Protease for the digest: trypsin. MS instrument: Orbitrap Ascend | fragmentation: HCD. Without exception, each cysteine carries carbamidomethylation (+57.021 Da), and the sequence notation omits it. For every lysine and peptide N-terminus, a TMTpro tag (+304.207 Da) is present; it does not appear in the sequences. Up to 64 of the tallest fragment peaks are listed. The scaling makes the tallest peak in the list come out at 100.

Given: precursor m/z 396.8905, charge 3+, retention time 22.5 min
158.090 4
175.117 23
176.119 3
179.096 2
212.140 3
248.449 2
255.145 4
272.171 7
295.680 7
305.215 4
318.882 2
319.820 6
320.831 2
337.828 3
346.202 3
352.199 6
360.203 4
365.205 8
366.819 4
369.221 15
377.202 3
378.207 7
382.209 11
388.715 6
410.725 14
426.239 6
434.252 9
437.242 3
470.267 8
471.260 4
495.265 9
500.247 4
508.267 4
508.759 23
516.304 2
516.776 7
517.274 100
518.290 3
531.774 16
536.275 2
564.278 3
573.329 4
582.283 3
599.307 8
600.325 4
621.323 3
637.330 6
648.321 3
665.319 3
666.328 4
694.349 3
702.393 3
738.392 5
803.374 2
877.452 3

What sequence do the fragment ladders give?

Neutral precursor mass: 1187.650 Da, from m/z 396.8905 at charge 3+.

Reading from the C-terminal end, the y series starts at water plus a proton (19.018):
y1 175.117: +156.099 = R
y2 272.171: +97.054 = P
y3 369.221: +97.050 = P
y4 470.267: +101.046 = T
y5 599.307: +129.040 = E
Going from the last y ion to the whole peptide (MH+): 589.35 = possibly E + R, or V + W, after taking off the terminal +304.21

Partial sequence: <589.35>ETPPR.

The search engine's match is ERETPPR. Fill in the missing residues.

- (tmtpro)-ER: calculated 589.351, observed 589.35
Whole peptide: calculated 1187.658 Da, measured 1187.650.

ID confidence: confident
Peak labels: y1-NH3 (158.090); y1 (175.117); y1 13C (176.119); y2-NH3 (255.145); y2 (272.171); b2 2+ (295.680); y3-NH3 (352.199); b3 2+ (360.203); y3 (369.221); y6 2+ (378.207); b4 2+ (410.725); b1 (434.252); y4 (470.267); b2-NH3 (573.329); y5-NH3 (582.283); y5 (599.307); y6-NH3 (738.392)